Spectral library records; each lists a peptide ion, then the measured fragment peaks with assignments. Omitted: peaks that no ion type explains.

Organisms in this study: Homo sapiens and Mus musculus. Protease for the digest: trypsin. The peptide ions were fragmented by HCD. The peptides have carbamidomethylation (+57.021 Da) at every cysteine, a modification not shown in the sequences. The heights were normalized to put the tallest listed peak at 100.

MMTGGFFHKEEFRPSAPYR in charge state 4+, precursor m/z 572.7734
110.071 12 imm H
120.081 21 imm F
175.119 15 y1
216.098 7 internal-TGG
235.093 40 a2
263.088 13 b2
497.267 29 y8 2+
506.259 13 y12 3+
555.282 11 y13 3+
561.788 8 y9 2+
604.307 6 y14 3+
623.315 16 y15 3+
626.310 20 y10 2+
642.320 35 y16 3+
676.004 100 y17 3+
690.356 51 y6
719.684 29 y18 3+
758.886 36 y12 2+
832.422 25 y13 2+
934.469 8 y15 2+
962.978 17 y16 2+
1013.492 7 y17 2+
Confidence: 0.99